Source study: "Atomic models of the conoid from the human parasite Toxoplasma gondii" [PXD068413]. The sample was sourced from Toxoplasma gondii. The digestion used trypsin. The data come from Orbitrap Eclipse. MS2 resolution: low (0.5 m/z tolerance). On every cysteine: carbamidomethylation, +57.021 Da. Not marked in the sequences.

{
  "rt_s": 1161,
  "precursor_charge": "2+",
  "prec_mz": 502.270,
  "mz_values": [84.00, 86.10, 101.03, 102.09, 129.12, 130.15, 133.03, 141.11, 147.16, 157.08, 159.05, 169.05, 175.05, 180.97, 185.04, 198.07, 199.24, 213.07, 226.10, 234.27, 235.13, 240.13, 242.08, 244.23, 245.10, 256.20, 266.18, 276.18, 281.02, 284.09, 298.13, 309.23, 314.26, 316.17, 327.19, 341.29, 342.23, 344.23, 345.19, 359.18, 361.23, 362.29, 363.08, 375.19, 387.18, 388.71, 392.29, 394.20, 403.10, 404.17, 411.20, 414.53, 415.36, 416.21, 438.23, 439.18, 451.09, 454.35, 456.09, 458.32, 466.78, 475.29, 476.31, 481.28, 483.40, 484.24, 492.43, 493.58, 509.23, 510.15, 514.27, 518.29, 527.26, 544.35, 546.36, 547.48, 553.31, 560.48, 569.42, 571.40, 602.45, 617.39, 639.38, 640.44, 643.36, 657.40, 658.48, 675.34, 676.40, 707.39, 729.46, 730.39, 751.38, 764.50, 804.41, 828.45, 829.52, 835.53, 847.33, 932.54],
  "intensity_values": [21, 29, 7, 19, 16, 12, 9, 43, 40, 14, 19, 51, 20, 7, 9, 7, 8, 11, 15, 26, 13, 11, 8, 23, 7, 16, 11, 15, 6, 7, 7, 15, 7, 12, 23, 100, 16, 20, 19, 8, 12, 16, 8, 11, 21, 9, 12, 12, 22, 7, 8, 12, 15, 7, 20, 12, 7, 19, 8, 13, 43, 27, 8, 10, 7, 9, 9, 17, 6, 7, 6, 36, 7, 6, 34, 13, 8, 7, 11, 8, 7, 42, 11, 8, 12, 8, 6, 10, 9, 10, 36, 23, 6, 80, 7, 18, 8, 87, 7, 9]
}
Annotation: 175.05 = y_1 +R, 276.18 = y_2 +T, 518.29 = y_4 +NQ, 617.39 = y_5 +V, 309.23 = y_5^2, 764.50 = y_6 +F, 835.53 = y_7 +A, 932.54 = y_8 +P, 466.78 = y_8^2, 169.05 = b_2 +AP, 240.13 = b_3 +A, 387.18 = b_4 +F, 157.08 = y_1-H2O, 141.11 = a_2, 359.18 = a_4, 493.58 = parent-H2O^2
Top candidate: APAFVNQTR
Confidence in the match: high
Elemental formula: C44H70N14O13; Share of listed intensity explained: 31%; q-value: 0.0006; Protein: NADH:ubiquinone reductase (non-electrogenic) (NDH2-I, A0A125YSM7); Residues: 532-540; Species: Toxoplasma gondii; Observed mass: 1002.525 Da; Stretches of unproven order: N6-Q7